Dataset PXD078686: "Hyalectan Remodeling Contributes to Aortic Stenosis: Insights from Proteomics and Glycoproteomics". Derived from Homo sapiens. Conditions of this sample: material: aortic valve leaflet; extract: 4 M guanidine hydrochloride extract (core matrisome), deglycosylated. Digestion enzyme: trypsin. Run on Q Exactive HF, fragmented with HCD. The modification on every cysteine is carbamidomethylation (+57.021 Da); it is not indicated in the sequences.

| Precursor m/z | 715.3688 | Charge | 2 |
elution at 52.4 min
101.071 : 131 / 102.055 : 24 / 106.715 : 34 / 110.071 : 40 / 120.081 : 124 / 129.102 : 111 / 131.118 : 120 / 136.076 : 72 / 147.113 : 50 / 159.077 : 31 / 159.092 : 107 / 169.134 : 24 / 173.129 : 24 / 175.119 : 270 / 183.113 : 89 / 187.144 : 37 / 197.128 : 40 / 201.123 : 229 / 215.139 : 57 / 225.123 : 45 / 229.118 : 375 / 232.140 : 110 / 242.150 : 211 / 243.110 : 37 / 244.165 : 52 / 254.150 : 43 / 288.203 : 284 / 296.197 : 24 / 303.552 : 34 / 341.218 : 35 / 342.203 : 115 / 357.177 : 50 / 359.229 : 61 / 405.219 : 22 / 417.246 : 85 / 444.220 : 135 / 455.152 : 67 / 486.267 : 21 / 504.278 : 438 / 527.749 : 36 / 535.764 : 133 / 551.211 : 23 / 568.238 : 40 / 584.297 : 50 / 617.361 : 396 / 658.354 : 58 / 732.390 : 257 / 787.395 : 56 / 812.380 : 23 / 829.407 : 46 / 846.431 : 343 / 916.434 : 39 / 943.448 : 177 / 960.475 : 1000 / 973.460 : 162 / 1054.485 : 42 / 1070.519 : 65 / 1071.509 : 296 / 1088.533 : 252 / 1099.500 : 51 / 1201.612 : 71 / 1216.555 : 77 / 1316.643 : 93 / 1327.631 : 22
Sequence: LDLQNNDISELR 0.99
Modifications: none
Theoretical neutral mass: 1428.7209 Da
Precursor error: +1.5 ppm
Intensity explained: 70%
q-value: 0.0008
Source protein: Biglycan (BGN, P21810)
Position in protein: 95-106
Peptide ends: one end was not made by the enzyme
Assignments: 960.475 y8; 504.278 y4; 617.361 y5; 229.118 b2; 846.431 y7; 1071.509 y9-NH3; 288.203 y2; 175.119 y1; 732.390 y6; 1088.533 y9; 201.123 a2; 242.150 int(LQ); 943.448 y8-NH3; 535.764 y9-H2O 2+; 101.071 immonium Q; 342.203 b3; 1316.643 y11; 417.246 y3; 1201.612 y10; 1070.519 y9-H2O; 357.177 int(DLQ); 829.407 y7-NH3; 243.110 int(QN); 102.055 immonium E; 486.267 y4-H2O